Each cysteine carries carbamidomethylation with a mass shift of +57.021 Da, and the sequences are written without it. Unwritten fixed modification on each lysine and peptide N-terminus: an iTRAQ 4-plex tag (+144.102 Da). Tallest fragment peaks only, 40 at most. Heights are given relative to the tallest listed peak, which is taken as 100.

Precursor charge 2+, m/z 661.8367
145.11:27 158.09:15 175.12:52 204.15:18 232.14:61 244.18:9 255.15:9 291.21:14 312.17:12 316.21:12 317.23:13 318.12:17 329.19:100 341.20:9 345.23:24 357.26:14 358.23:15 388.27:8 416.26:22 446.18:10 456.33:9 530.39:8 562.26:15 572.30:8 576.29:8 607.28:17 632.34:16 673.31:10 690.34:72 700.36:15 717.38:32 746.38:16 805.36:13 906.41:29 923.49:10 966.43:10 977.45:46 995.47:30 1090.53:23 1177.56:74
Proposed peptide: GRPFDYNGPR [90%]
PTMs: only the fixed ones
Elemental formula: C56[13C]3H87N18[15N]O16
Calculated monoisotopic mass: 1321.6649 Da
Explained intensity: 36%
Protein: Protein disulfide-isomerase A4 (Pdia4, P08003)
Position in protein: 254-263
Protein's organism: Mus musculus
Precursor neutral mass: 1321.659 Da
Order taken from the database: G1-R2, P3-D5, Y6-N7, G8-P9
Annotation:
  145.11 cleaved tag
  158.09 y1-NH3
  175.12 y1
  255.15 y2-NH3
  312.17 y3-NH3
  329.19 y3
  341.20 b2-NH3
  358.23 b2
  700.36 b5-NH3
  717.38 b5
  977.45 b7-NH3

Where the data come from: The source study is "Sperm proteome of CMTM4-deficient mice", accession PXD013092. This one is from Mus musculus. Sample conditions: material: sperm; itraq mix: Cmtm4 knockout and wild type. Protein digestion was performed with trypsin. Analysis was carried out on Q Exactive.